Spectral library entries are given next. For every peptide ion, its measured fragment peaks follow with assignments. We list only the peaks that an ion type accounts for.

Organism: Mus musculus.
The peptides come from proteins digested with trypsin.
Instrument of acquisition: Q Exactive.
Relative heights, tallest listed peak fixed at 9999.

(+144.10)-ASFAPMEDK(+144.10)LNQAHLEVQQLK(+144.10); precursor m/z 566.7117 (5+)
101.071 (rel. int. 1200) <immonium Q>
110.071 (rel. int. 4206) <immonium H>
120.081 (rel. int. 1084) <immonium F>
145.109 (rel. int. 1529) <intact tag>
188.151 (rel. int. 519) <a1>
216.146 (rel. int. 778) <b1>
243.134 (rel. int. 457) <int(LE)>
251.151 (rel. int. 606) <int(HL)>
291.215 (rel. int. 9999) <y1>
303.179 (rel. int. 890) <b2>
306.145 (rel. int. 1203) <int(SFA)>
404.299 (rel. int. 4689) <y2>
422.252 (rel. int. 1820) <a3>
432.236 (rel. int. 614) <b3-H2O>
450.247 (rel. int. 3486) <b3>
493.290 (rel. int. 454) <a4>
514.348 (rel. int. 652) <y3-H2O>
515.331 (rel. int. 2668) <y3-NH3>
521.284 (rel. int. 5659) <b4>
532.358 (rel. int. 743) <y3>
610.314 (rel. int. 2193) <b14+++>
633.325 (rel. int. 866) <b9++>
648.008 (rel. int. 828) <b15+++>
691.023 (rel. int. 2768) <b16+++>
724.047 (rel. int. 572) <b17+++>
746.891 (rel. int. 849) <b11++>
810.919 (rel. int. 1667) <b12++>
837.926 (rel. int. 516) <b13-NH3++>
846.438 (rel. int. 4357) <b13++>
914.965 (rel. int. 469) <b14++>
915.467 (rel. int. 633) <b14++ M+1>
Estimated probability: 99%

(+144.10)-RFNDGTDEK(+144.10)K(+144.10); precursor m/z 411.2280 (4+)
112.087 (rel. int. 855) <immonium R-NH3>
120.081 (rel. int. 1620) <immonium F>
145.108 (rel. int. 5123) <intact tag>
281.664 (rel. int. 1388) <b3++>
282.209 (rel. int. 2171) <y2++>
291.215 (rel. int. 9999) <y1>
337.726 (rel. int. 2141) <y3-H2O++>
339.178 (rel. int. 2795) <b4++>
346.731 (rel. int. 4299) <y3++>
367.689 (rel. int. 1118) <b5++>
404.244 (rel. int. 2354) <y4++>
431.252 (rel. int. 835) <b2-NH3>
454.769 (rel. int. 704) <y5++>
483.279 (rel. int. 1297) <y6++>
545.296 (rel. int. 1137) <b3-NH3>
562.323 (rel. int. 994) <b3>
660.316 (rel. int. 939) <b4-NH3>
821.450 (rel. int. 860) <parent++>
Estimated probability: 99%

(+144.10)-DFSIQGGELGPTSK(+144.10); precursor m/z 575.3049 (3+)
102.055 (rel. int. 1016) <immonium E>
120.081 (rel. int. 2003) <immonium F>
145.109 (rel. int. 4707) <intact tag>
171.113 (rel. int. 747) <int(LG)>
187.071 (rel. int. 865) <int(GE)>
244.093 (rel. int. 923) <int(GGE)>
260.136 (rel. int. 1250) <b1>
288.677 (rel. int. 2276) <y4++>
291.215 (rel. int. 9999) <y1>
378.247 (rel. int. 5179) <y2>
407.205 (rel. int. 1168) <b2>
476.227 (rel. int. 4024) <b3-H2O>
479.295 (rel. int. 3546) <y3>
494.237 (rel. int. 4874) <b3>
558.339 (rel. int. 618) <y4-H2O>
579.326 (rel. int. 1393) <a4>
589.310 (rel. int. 3277) <b4-H2O>
607.321 (rel. int. 2606) <b4>
633.370 (rel. int. 5326) <y5>
735.380 (rel. int. 2730) <b5>
746.459 (rel. int. 835) <y6>
792.403 (rel. int. 1059) <b6>
849.422 (rel. int. 2283) <b7>
950.468 (rel. int. 874) <a8>
978.465 (rel. int. 3315) <b8>
Estimated probability: 99%

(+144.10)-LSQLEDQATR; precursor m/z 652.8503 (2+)
145.108 (rel. int. 5733) <intact tag>
158.092 (rel. int. 1040) <y1-NH3>
175.119 (rel. int. 4364) <y1>
216.098 (rel. int. 766) <int(SQ)>
230.198 (rel. int. 1809) <a1>
244.093 (rel. int. 539) <int(DQ)>
258.193 (rel. int. 1863) <b1>
259.139 (rel. int. 916) <y2-NH3>
276.166 (rel. int. 623) <y2>
329.181 (rel. int. 534) <int(SQL)>
345.225 (rel. int. 707) <b2>
347.204 (rel. int. 619) <y3>
445.289 (rel. int. 881) <a3>
455.273 (rel. int. 740) <b3-H2O>
457.252 (rel. int. 822) <y4-H2O>
458.234 (rel. int. 695) <y4-NH3>
473.284 (rel. int. 3169) <b3>
475.262 (rel. int. 8118) <y4>
558.374 (rel. int. 560) <a4>
586.369 (rel. int. 1423) <b4>
590.289 (rel. int. 2094) <y5>
715.412 (rel. int. 1087) <b5>
719.332 (rel. int. 2325) <y6>
830.438 (rel. int. 1785) <b6>
832.416 (rel. int. 2729) <y7>
943.446 (rel. int. 2320) <y8-NH3>
958.496 (rel. int. 526) <b7>
960.474 (rel. int. 1287) <y8>
1029.499 (rel. int. 669) <y9-H2O>
1030.487 (rel. int. 535) <y9-NH3>
1047.506 (rel. int. 9999) <y9>
Estimated probability: 99%

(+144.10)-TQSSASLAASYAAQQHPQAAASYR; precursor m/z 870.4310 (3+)
110.071 (rel. int. 2833) <immonium H>
136.076 (rel. int. 3996) <immonium Y>
145.108 (rel. int. 1459) <intact tag>
158.092 (rel. int. 1235) <y1-NH3>
175.119 (rel. int. 5624) <y1>
200.102 (rel. int. 959) <int(AQ)>
218.160 (rel. int. 781) <a1>
223.107 (rel. int. 962) <int(SY-CO)>
226.118 (rel. int. 1525) <int(PQ)>
246.156 (rel. int. 1051) <b1>
251.101 (rel. int. 671) <int(SY)>
297.155 (rel. int. 629) <int(PQA)>
322.139 (rel. int. 596) <int(ASY)>
368.192 (rel. int. 1470) <int(PQAA)>
461.246 (rel. int. 812) <b3>
479.222 (rel. int. 707) <y4-NH3>
530.267 (rel. int. 1017) <b4-H2O>
548.281 (rel. int. 645) <b4>
567.285 (rel. int. 682) <y5>
601.304 (rel. int. 1315) <b5-H2O>
619.316 (rel. int. 1414) <b5>
638.322 (rel. int. 1383) <y6>
688.340 (rel. int. 2326) <b6-H2O>
706.348 (rel. int. 3123) <b6>
749.356 (rel. int. 627) <y7-NH3>
766.385 (rel. int. 918) <y7>
801.419 (rel. int. 1238) <b7-H2O>
819.431 (rel. int. 1729) <b7>
846.408 (rel. int. 589) <y8-NH3>
863.436 (rel. int. 9999) <y8>
890.471 (rel. int. 2448) <b8>
961.504 (rel. int. 1253) <b9>
1000.493 (rel. int. 2228) <y9>
1030.523 (rel. int. 1387) <b10-H2O>
1128.545 (rel. int. 806) <y10>
1256.606 (rel. int. 736) <y11>
Estimated probability: 99%

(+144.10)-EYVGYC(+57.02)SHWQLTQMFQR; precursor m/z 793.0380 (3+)
101.071 (rel. int. 752) <immonium Q>
110.071 (rel. int. 9999) <immonium H>
120.081 (rel. int. 2018) <immonium F>
133.043 (rel. int. 1178) <immonium C(cam)>
136.076 (rel. int. 4694) <immonium Y>
145.108 (rel. int. 1922) <intact tag>
158.092 (rel. int. 821) <y1-NH3>
159.092 (rel. int. 4392) <immonium W>
175.119 (rel. int. 4553) <y1>
197.104 (rel. int. 1265) <int(SH-CO)>
225.098 (rel. int. 826) <int(SH)>
230.114 (rel. int. 780) <int(TQ)>
246.157 (rel. int. 1808) <a1>
274.152 (rel. int. 3918) <b1>
276.134 (rel. int. 848) <int(FQ)>
286.151 (rel. int. 1200) <y2-NH3>
303.177 (rel. int. 594) <y2>
409.220 (rel. int. 713) <a2>
433.220 (rel. int. 914) <y3-NH3>
437.215 (rel. int. 3806) <b2>
450.245 (rel. int. 1069) <y3>
508.286 (rel. int. 1184) <a3>
518.275 (rel. int. 1122) <b3-H2O>
536.284 (rel. int. 3601) <b3>
581.286 (rel. int. 1098) <y4>
593.306 (rel. int. 5532) <b4>
692.319 (rel. int. 629) <y5-NH3>
709.345 (rel. int. 1158) <y5>
727.821 (rel. int. 698) <b10++>
728.374 (rel. int. 1733) <a5>
756.369 (rel. int. 3047) <b5>
810.392 (rel. int. 3298) <y6>
888.405 (rel. int. 664) <a6>
916.394 (rel. int. 1075) <b6>
923.478 (rel. int. 3725) <y7>
985.417 (rel. int. 905) <b7-H2O>
1003.431 (rel. int. 935) <b7>
1034.510 (rel. int. 1556) <y8-NH3>
1051.536 (rel. int. 4255) <y8>
1237.614 (rel. int. 4111) <y9>
Estimated probability: 99%